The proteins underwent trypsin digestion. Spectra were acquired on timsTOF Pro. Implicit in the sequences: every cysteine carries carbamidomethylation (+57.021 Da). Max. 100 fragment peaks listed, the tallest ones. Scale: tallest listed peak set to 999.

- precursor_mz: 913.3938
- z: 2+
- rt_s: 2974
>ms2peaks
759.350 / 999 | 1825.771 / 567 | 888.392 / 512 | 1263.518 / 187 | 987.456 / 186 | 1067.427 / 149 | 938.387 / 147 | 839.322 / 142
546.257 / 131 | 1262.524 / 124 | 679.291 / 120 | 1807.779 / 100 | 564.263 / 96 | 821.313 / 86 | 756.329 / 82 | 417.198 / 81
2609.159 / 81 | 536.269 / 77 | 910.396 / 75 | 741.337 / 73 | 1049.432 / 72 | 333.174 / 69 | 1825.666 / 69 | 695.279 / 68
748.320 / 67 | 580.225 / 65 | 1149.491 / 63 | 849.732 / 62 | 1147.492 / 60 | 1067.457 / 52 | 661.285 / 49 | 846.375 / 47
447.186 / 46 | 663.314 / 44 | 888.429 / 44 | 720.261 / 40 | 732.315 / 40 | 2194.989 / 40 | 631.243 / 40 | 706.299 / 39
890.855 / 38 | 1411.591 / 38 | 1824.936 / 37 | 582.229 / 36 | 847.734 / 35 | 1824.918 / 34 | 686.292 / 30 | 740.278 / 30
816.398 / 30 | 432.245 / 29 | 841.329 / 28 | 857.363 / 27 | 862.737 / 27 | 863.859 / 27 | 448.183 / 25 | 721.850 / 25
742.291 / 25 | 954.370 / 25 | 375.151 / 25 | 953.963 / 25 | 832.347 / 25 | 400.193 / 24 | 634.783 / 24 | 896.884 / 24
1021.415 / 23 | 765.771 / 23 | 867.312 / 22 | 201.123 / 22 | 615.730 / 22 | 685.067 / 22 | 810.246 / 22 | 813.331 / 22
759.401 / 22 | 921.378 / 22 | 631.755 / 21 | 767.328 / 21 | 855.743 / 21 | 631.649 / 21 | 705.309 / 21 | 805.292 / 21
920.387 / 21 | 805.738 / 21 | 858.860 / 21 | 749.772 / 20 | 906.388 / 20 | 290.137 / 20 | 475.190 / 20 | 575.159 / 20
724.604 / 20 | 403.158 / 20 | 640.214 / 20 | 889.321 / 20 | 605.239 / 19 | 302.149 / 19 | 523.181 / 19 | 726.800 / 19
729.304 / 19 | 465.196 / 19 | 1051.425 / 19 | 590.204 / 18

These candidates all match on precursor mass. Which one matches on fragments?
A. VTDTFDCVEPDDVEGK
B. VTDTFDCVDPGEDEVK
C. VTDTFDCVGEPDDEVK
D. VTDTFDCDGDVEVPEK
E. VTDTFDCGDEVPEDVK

Choose A, VTDTFDCVEPDDVEGK.

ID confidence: 0.99
Annotation:
333.174 → y3
432.245 → y4
759.350 → y7
888.392 → y8
987.456 → y9
1147.492 → y10
1262.524 → y11
631.755 → y11^2
705.309 → y12^2
813.331 → y14^2
863.859 → y15^2
201.123 → b2
417.198 → b4
564.263 → b5
679.291 → b6
839.322 → b7
938.387 → b8
1067.427 → b9
741.337 → y7-H2O
546.257 → b5-H2O
661.285 → b6-H2O
821.313 → b7-H2O
920.387 → b8-H2O
1049.432 → b9-H2O
536.269 → a5
910.396 → a8
1825.771 → parent
465.196 → internal TDTF
1263.518 → y11 isotope